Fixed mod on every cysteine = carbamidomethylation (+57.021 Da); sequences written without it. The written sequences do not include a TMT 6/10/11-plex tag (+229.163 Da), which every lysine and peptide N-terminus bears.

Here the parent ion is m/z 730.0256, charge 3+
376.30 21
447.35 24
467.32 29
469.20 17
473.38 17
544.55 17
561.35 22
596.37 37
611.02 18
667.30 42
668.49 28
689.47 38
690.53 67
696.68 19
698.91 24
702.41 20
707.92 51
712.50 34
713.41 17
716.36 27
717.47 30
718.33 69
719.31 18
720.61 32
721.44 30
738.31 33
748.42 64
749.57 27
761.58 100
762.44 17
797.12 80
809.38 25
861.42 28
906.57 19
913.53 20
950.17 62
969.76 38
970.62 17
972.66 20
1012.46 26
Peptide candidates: {"STGSSVPELEYAAAEYER": "probable"}
Elemental formula: C92[13C]4H147N22[15N]O35
Theoretical neutral mass: 2187.0534 Da
Share of listed intensity explained: 46%
Backbone bonds with an ion: 7 of 17
Protein match: Nephrocystin-3 (NPHP3, Q7Z494)
Organism: Homo sapiens
Stretches of unproven order: S1-V6, P7-L9, E10-Y11, Y16-R18
Ions assigned: a3 = 447.35, y3 = 467.32, b9 2+ = 544.55, y4 = 596.37, y5 = 667.30, b11 2+ = 690.53, y12 2+ = 720.61, y6 = 738.31, b6 = 748.42, b6 iso1 = 749.57, b13 2+ = 761.58, b14 2+ = 797.12, y7 = 809.38, b15 2+ = 861.42

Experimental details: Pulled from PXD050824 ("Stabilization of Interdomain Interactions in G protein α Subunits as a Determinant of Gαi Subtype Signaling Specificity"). The sample was obtained from Homo sapiens. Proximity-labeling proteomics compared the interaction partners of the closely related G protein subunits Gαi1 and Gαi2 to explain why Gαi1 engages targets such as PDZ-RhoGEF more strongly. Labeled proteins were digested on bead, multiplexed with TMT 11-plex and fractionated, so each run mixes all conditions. Enzymatic digestion was performed using trypsin. Run on Orbitrap Fusion, fragmented with CID. Low-resolution MS/MS; allow 0.5 m/z on fragment masses.